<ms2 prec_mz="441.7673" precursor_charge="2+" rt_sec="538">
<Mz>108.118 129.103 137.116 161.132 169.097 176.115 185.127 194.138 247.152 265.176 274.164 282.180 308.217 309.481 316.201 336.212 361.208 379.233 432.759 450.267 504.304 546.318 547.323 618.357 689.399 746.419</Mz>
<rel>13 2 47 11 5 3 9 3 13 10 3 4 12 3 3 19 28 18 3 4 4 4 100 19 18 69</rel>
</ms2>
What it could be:
- K[Label:13C(6)15N(2)]GAAPAPPR[Label:13C(6)15N(4)] | 99%
Mods: a heavy SILAC label on K1 and a heavy SILAC label on R9
Share of listed intensity explained: 70%
Bond coverage: 8 of 8
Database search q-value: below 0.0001
Taxon: Homo sapiens
Precursor neutral mass: 881.520 Da
Residues whose order the peaks leave open: none
Labelled peaks:
169.10	int(AP)
185.13	y1
194.14	b2
265.18	b3
274.16	y5^2
282.18	y2
308.22	a4
336.21	b4
379.23	y3
432.76	parent-18^2
450.27	y4
504.30	b6
547.32	y5
618.36	y6
689.40	y7
746.42	y8

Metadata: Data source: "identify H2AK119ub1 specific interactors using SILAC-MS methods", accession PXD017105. The biological source of the sample is Homo sapiens. Experimental condition: strain: HEK293T; material: nuclear extract pull-down; extract: mononucleosome pull-down, in-gel digest; bait: H2AK119ub1 mononucleosome and unmodified H2A mononucleosome mixed. Peptides were produced with trypsin as the protease. Instrument: Q Exactive; fragmentation: HCD.